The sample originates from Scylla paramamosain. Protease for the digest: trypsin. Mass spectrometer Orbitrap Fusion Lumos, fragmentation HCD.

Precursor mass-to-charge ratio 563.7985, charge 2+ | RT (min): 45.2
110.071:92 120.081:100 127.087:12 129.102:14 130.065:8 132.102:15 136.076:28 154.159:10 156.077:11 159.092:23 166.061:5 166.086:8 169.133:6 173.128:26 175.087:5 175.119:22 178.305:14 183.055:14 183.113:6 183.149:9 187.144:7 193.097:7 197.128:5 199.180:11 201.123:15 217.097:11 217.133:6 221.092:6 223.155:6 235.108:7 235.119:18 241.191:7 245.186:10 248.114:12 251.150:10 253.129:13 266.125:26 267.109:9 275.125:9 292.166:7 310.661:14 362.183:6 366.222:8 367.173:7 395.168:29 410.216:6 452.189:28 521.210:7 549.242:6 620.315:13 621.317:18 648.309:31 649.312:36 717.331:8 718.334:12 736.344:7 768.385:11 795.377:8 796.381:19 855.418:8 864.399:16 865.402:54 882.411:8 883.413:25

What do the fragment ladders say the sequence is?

Taking the precursor at m/z 563.7985 with its charge of 2+, we get a neutral mass of 1125.582 Da.

The b ladder begins at 1.007 (a proton) and is read from the N-terminus:
b? 266.125: +265.118 = a mass that would fit H + Q
b? 395.168: +129.043 = E
b? 452.189: +57.021 = G
b? 549.242: +97.053 = P
b? 648.309: +99.067 = V
b? 795.377: +147.068 = F
b? 882.411: +87.034 = S
Mass difference, last b ion to MH+ minus H2O: 226.17 = a gap consistent with L/I + L/I

Reading, N- to C-terminus: [265.118]EGPVFS[226.17] (unresolved stretches are given as masses).

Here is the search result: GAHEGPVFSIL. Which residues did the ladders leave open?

265.118: GAH, 265.117 by calculation
226.17: IL, 226.168 by calculation
The peptide's calculated mass is 1125.582 Da.

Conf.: 99%
Matched peaks: {"132.102": "y1 +L", "245.186": "y2 +I", "266.125": "b3 +GAH", "395.168": "b4 +E", "452.189": "b5 +G", "549.242": "b6 +P", "275.125": "b6(2+)", "648.309": "b7 +V", "795.377": "b8 +F", "882.411": "b9 +S", "248.114": "b3-H2O", "864.399": "b9-H2O", "367.173": "a4", "620.315": "a7", "110.071": "immonium H", "120.081": "immonium F"}